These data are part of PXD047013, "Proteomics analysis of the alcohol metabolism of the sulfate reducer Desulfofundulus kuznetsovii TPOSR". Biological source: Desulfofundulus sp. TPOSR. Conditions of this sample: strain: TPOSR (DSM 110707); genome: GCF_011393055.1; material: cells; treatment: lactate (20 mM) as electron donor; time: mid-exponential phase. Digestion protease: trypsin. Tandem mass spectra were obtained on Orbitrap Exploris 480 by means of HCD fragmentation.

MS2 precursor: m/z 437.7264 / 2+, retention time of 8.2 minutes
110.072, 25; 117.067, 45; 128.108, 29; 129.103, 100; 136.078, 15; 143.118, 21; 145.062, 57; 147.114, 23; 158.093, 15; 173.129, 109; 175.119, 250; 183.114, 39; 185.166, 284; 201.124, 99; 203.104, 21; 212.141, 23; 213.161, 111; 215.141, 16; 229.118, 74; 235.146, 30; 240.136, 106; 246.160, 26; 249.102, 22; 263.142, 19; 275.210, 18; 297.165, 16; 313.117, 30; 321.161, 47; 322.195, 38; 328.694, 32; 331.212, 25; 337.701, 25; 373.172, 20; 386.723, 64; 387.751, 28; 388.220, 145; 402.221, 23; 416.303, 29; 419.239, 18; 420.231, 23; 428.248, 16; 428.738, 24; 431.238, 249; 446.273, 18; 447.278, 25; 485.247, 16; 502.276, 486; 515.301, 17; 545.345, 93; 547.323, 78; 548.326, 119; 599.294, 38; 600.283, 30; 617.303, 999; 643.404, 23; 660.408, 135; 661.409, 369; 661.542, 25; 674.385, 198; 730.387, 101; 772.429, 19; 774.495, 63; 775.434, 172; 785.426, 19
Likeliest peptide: GSIDAGQAR
Match confidence: 0.99
Alternative assignments: none in contention
PTMs: none
Chemical formula: C34H59N13O14
Calculated monoisotopic mass: 873.4304 Da
Precursor error: +8.9 ppm
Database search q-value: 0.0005
Protein match: Predicted oxidoreductase, contains short-chain dehydrogenase (SDR) and DUF2520 domains (SAMN02745219_01070, A0A1M6DZC1)
Residues the ladder does not order: G1-S2, G6-Q7
Marked peaks:
- 117.067: a(2)
- 145.062: b(2)
- 158.093: y(1)-NH3
- 173.129: SI-CO internal
- 175.119: y(1)
- 183.114: SI-H2O internal
- 201.124: SI internal
- 229.118: ID internal
- 240.136: b(3)-H2O
- 246.160: y(2)
- 373.172: b(4)
- 431.238: y(4)
- 485.247: y(5)-NH3
- 502.276: y(5)
- 599.294: y(6)-H2O
- 617.303: y(6)
- 730.387: y(7)